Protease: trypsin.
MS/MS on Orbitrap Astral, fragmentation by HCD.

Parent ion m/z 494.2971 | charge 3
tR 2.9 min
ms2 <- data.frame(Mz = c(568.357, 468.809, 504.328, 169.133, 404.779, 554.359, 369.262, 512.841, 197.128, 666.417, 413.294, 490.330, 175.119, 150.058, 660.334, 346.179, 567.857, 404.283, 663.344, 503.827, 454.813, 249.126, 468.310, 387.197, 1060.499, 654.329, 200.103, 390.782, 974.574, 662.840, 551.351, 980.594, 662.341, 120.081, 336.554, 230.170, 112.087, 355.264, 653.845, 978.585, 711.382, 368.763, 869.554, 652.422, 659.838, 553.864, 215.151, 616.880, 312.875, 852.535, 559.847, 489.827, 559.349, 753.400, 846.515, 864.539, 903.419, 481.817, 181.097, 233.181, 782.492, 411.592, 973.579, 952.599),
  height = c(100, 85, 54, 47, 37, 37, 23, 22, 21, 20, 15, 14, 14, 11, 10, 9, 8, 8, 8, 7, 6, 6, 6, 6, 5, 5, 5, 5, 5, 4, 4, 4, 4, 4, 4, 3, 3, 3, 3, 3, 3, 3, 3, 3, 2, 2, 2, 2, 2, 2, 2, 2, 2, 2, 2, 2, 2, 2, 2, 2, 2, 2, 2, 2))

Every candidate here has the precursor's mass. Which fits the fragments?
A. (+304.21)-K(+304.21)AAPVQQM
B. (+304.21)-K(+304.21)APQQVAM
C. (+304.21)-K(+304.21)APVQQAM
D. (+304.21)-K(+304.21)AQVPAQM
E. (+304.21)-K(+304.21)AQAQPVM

Choice E, (+304.21)-K(+304.21)AQAQPVM. Matches among the b and y ions: 4 for A, 4 for B, 4 for C, 5 for D and 10 for E.

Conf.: 99%
Peaks accounted for: 568.357: b5^2, 468.809: b3^2, 504.328: b4^2, 169.133: int. PV-CO, 404.779: b2^2, 369.262: b1^2, 197.128: int. PV, 666.417: b7^2, 150.058: y1, 346.179: y3, 249.126: y2, 200.103: int. AQ, 616.880: b6^2, 559.847: b5-NH3^2, 559.349: b5-H2O^2